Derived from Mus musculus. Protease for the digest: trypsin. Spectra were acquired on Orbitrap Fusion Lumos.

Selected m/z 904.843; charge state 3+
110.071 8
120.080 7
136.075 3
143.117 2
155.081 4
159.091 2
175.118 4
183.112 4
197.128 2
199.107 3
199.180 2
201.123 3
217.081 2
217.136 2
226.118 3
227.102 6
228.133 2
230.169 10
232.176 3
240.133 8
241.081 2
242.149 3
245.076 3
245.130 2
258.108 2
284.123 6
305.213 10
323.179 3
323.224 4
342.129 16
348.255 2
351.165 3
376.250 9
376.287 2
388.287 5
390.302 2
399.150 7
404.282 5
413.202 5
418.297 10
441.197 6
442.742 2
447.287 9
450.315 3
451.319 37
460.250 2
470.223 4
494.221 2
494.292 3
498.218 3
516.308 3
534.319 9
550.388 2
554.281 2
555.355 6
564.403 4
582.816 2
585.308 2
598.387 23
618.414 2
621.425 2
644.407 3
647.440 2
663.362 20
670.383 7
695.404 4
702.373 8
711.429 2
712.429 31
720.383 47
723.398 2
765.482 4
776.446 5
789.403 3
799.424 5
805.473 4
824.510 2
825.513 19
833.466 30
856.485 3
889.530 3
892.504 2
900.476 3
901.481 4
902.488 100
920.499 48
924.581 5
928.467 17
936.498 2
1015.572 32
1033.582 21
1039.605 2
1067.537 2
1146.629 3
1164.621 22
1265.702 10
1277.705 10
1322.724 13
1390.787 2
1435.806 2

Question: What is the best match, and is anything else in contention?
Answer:
1. [+304.2071]-AASEGLSLMLIGPEDVINFK[+304.2071] - 0.99

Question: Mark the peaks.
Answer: b7-H2O 902.488; b7 920.499; b5 720.383; y1 451.319; b8-H2O 1015.572; y3 712.429; b6 833.466; y2 598.387; b9 1164.621; b8 1033.582; b4 663.362; y4 825.513; internal-PED 342.129; y9 1322.724; b10 1277.705; tag ion 305.213; y8 1265.702; b3 534.319; b2 447.287; b1 376.250; b5-H2O 702.373; internal-GPED 399.150; imm(F) 120.080; internal-PE 227.102; internal-PEDV 441.197; internal-GPE 284.123; y5 924.581; a6 805.473; internal-LS-H2O 183.112; internal-GP 155.081; y3-NH3 695.404; internal-ED 245.076; internal-PE-CO 199.107; b3-H2O 516.308; internal-LS 201.123; b11 1390.787; internal-IN 228.133; internal-LM 245.130; a1 348.255; internal-LM-CO 217.136; y10 1435.806; a7 892.504; y6 1039.605; internal-PEDVI 554.281; internal-SE 217.081

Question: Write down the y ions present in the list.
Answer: y1, y2, y3, y4, y5, y6, y8, y9 and y10.

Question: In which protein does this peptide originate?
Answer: ATP-dependent RNA helicase DDX24 (Ddx24, Q9ESV0), residues 681 to 700.

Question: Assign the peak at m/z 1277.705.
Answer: m/z 1277.705 represents b10, namely the first 10 residues (AASEGLSLML), charge 1+.